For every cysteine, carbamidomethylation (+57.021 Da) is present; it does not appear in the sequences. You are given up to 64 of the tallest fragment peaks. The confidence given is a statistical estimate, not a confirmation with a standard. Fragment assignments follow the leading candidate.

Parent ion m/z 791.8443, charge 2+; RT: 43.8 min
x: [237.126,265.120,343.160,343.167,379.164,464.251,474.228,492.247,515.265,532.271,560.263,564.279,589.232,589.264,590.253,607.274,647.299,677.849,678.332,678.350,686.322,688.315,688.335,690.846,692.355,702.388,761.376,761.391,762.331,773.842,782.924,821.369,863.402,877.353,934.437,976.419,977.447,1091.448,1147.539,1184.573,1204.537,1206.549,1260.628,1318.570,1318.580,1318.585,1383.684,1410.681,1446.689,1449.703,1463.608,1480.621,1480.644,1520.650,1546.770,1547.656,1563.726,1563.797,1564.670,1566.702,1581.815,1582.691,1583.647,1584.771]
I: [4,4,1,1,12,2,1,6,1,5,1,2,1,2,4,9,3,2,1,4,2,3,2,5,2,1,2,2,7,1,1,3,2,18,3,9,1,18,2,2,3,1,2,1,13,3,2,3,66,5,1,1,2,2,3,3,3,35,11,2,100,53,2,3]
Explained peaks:
532.271	y4
647.299	y5
762.331	y6
877.353	y7
976.419	y8
1091.448	y9
1204.537	y10
1318.580	y11
265.120	b2
379.164	b3
492.247	b4
607.274	b5
821.369	b7
1463.608	y12-H2O
474.228	b4-H2O
589.264	b5-H2O
590.253	b5-NH3
688.335	b6-H2O
237.126	a2
464.251	a4
1582.691	parent
343.160	int. NLD
Peptide call: TYNLDVDDDEQQK [99%]
Mods: none; Chemical formula: C65H99N17O29; Calculated monoisotopic mass: 1581.6795 Da; Backbone bonds with an ion: 8 of 12; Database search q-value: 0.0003; Observed mass: 1581.674 Da

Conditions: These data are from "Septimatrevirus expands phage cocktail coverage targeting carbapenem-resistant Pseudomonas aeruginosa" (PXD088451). Digestion enzyme: trypsin. Which instrument? timsTOF HT.